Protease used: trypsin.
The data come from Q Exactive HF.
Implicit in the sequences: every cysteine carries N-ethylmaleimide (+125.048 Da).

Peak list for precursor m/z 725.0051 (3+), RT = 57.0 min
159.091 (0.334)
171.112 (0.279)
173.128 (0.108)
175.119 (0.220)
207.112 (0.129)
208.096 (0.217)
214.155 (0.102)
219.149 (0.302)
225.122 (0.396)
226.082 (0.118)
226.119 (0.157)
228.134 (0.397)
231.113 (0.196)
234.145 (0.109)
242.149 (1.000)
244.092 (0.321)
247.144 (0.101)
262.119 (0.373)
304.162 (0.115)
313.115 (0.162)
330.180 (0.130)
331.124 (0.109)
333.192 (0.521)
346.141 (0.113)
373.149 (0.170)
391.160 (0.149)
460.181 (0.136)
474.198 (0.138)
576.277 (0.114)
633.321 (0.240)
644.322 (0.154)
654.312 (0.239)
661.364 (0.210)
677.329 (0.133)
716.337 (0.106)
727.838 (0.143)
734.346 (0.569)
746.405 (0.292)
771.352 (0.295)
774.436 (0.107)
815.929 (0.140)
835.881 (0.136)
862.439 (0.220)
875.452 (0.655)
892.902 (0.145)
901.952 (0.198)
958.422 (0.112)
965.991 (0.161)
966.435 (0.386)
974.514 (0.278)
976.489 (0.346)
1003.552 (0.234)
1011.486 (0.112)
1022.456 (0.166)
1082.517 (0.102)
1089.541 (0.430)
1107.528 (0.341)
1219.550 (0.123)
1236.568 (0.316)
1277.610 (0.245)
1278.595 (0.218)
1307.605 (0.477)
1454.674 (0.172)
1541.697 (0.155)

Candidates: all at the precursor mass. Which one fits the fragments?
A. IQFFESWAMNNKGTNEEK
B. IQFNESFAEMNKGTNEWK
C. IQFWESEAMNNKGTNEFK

B = IQFNESFAEMNKGTNEWK. The counts of b and y ions that match are 3 for A, 18 for B and 3 for C.

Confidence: 99%
Explained peaks: {"159.091": "Imm-W", "214.155": "a2", "225.122": "b2-NH3", "226.082": "int NE-H2O", "242.149": "b2", "244.092": "int NE", "262.119": "int FN", "313.115": "int NES-H2O", "331.124": "int NES", "333.192": "y2", "373.149": "int FNE-H2O", "391.160": "int FNE", "576.277": "y4", "654.312": "y11++", "677.329": "y5", "716.337": "y6-H2O", "727.838": "y12++", "734.346": "y6", "771.352": "y13++", "835.881": "y14++", "862.439": "y7", "892.902": "y15++", "966.435": "y16++", "976.489": "y8", "1107.528": "y9", "1219.550": "y10-NH3", "1236.568": "y10", "1307.605": "y11", "1454.674": "y12", "1541.697": "y13"}